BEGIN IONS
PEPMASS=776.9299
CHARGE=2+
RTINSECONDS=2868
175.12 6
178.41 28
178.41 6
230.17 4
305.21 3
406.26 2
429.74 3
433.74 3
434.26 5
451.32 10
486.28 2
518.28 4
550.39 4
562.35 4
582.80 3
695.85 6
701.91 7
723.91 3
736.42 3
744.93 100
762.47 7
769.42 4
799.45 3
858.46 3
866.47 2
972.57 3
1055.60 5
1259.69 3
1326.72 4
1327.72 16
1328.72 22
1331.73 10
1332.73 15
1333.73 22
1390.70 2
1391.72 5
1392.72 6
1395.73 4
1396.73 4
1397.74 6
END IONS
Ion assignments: 175.12 y1 +R, 972.57 y8, 434.26 b1 +(+304.21)-E, 1055.60 y9-CH4SO, 858.46 b5-CH4SO, 406.26 a1, 744.93 p-CH4SO++, 305.21 cleaved tag
Peptide matches:
1) (+304.21)-EM(+15.99)VQNLMVLR, probability 0.90
Precursor mass error: +1.0 ppm
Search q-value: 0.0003
Species: Homo sapiens

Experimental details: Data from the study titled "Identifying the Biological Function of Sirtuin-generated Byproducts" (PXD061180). organism=Homo sapiens. Sample conditions: strain: HCT116; material: cell lysate; extract: soluble fraction after 48-58 °C heat gradient; multiplexed treatments: water control, O-acetyl-ADP-ribose, ADP-ribose, nicotinamide, NAD, AMP (1 mM each). Protease used: trypsin. Recorded with HCD fragmentation (instrument: Orbitrap Fusion Lumos).